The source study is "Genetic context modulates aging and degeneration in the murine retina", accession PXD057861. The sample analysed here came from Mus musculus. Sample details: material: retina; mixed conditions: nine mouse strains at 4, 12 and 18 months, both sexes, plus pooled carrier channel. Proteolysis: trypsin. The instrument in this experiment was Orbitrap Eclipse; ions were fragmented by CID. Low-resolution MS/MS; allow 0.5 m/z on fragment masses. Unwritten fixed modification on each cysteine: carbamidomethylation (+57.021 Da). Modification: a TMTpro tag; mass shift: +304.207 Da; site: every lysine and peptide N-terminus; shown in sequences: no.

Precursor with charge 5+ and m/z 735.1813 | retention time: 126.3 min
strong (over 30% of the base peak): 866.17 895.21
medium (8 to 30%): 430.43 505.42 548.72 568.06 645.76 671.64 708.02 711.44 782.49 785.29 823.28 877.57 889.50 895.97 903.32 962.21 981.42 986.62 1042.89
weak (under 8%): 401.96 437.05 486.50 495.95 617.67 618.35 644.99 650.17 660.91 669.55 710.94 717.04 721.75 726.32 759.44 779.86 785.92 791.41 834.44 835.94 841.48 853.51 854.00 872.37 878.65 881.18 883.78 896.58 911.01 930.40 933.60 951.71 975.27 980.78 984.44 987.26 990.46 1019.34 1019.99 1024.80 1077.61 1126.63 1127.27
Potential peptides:
- TVLDSGISELMTHMWFVMHQPHAGNPK 0.95
Chemical formula: C152[13C]14H257N39[15N]4O44S3; Explained intensity: 38%; Bonds covered: 9 of 26; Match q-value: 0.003; Taxon: Mus musculus; Precursor neutral mass: 3670.870 Da
Ion assignments: 1024.80 (y7) | 645.76 (y9²⁺) | 708.02 (y15³⁺) | 785.29 (y17³⁺) | 866.17 (y19³⁺) | 895.21 (y20³⁺) | 505.42 (b2) | 877.57 (b6) | 1077.61 (b8) | 1126.63 (b17²⁺) | 878.65 (b6 M+1)